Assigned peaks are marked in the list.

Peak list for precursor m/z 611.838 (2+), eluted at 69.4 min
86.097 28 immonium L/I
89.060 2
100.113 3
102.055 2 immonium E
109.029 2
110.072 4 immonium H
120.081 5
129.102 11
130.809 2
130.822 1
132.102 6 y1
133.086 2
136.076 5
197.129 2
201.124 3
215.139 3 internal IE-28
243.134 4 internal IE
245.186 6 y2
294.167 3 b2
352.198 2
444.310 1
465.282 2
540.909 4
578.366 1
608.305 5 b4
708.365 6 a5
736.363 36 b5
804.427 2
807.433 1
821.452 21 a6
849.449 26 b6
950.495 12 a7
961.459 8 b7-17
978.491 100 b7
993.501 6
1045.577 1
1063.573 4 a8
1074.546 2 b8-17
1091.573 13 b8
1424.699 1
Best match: HRWQQIEIL
Probability correct: 99%
Also possible: none
Mods: none
Monoisotopic mass: 1221.6618 Da
Explained intensity: 83%
Backbone bonds with an ion: 6 of 8
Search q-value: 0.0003
Species: Homo sapiens
Stretches of unproven order: H1-R2, W3-Q4
Probably co-isolated: THIILDNADVL, 2+, precursor 612.34. Ions: b3 352.198, b4 465.282, b5 578.366, b7 807.433, b9 993.501

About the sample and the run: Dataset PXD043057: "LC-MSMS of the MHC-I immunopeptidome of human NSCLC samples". Species of origin: Homo sapiens. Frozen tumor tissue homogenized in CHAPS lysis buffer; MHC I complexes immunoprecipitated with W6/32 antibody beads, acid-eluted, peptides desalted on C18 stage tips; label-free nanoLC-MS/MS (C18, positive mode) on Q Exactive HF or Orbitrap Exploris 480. Sample conditions: material: lung tumor tissue; clinical group: non-small cell lung carcinoma; extract: MHC class I immunoprecipitation (W6/32), eluted peptides. Enzyme field: none; sample not digested.